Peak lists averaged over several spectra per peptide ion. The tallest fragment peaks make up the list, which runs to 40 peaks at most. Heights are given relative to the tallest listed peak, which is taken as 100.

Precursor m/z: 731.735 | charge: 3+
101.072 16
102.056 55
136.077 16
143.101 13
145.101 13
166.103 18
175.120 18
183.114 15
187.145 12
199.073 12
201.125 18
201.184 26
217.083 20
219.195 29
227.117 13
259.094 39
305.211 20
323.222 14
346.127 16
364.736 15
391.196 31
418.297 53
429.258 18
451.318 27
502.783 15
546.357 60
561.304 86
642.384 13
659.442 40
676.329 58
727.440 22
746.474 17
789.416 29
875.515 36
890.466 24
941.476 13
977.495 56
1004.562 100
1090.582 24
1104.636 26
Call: (itraq8)-LQLSEEVLSTLDGISRE
Certainty: confident, 99%
Molecular formula: C87[13C]7H161N24[15N]O34
Monoisotopic mass: 2192.1843 Da
Bond coverage: 13 of 16
Residues whose order the peaks leave open: G13-I14, S15-E17
Peaks accounted for:
immonium Q	101.072
immonium E	102.056
internal LS-H2O	183.114
internal SE-H2O	199.073
internal LS	201.125
internal SE	217.083
internal EE	259.094
whole tag	305.211
internal SEE	346.127
y3	391.196
b1	418.297
b2	546.357
y5	561.304
b3	659.442
y6	676.329
b4	746.474
y7	789.416
b5	875.515
y8	890.466
y9	977.495
b6	1004.562
y10	1090.582

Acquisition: Taxon: Escherichia coli. Method used for fragmentation: HCD.